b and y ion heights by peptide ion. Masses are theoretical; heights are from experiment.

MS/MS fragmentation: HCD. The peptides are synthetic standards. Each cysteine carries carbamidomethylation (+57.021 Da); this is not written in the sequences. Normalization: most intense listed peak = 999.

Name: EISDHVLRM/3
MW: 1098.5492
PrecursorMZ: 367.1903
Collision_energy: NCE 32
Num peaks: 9
150.058 554 y1
306.159 88 y2
328.189 820 y5^2
385.703 238 y6^2
419.243 548 y3
429.219 564 y7^2
518.312 999 y4
655.371 260 y5
770.398 82 y6

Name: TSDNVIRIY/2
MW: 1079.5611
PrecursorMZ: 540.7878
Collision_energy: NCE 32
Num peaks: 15
182.081 151 y1
189.087 253 b2
295.165 75 y2
304.114 70 b3
393.709 54 b7^2
418.157 97 b4
451.266 418 y3
517.225 94 b5
564.350 999 y4
663.419 319 y5
777.462 463 y6
786.410 136 b7
892.489 704 y7
899.495 27 b8
979.521 193 y8

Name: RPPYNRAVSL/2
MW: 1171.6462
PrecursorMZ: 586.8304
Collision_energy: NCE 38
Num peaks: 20
132.102 147 y1
219.134 381 y2
254.161 122 b2
314.664 28 b5^2
318.202 10 y3
392.714 290 b6^2
428.233 111 b7^2
460.253 134 y8^2
477.767 122 b8^2
508.780 358 y9^2
514.277 163 b4
521.283 430 b9^2
545.341 48 y5
628.320 234 b5
659.383 71 y6
784.421 9 b6
822.447 183 y7
919.500 702 y8
954.527 11 b8
1016.552 999 y9

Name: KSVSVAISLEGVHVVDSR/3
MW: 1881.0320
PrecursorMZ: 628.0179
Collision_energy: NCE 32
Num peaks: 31
175.119 434 y1
216.134 154 b2
262.151 999 y2
315.203 68 b3
356.690 256 y6^2
377.178 92 y3
402.235 130 b4
434.735 102 y8^2
476.246 184 y4
501.303 49 b5
572.340 108 b6
575.315 176 y5
599.315 218 y11^2
654.370 166 b13^2
655.857 108 y12^2
691.375 196 y13^2
703.904 58 b14^2
712.374 414 y6
740.910 66 y14^2
784.426 179 y15^2
810.951 210 b16^2
811.442 238 y7
833.960 122 y16^2
868.464 297 y8
877.476 115 y17^2
997.506 223 y9
1071.604 69 b11
1110.590 67 y10
1170.673 63 b12
1197.622 266 y11
1310.706 52 y12

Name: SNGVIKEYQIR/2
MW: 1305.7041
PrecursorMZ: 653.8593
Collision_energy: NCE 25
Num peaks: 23
175.119 154 y1
202.082 133 b2
259.104 468 b3
288.203 48 y2
358.172 566 b4
416.262 92 y3
418.735 71 y6^2
471.256 192 b5
475.277 184 y7^2
524.811 102 y8^2
553.322 559 y9^2
579.325 322 y4
599.351 33 b6
610.343 180 y10^2
708.367 604 y5
728.394 106 b7
836.462 930 y6
891.457 29 b8
949.547 999 y7
1019.516 49 b9
1048.615 43 y8
1105.636 132 y9
1132.600 79 b10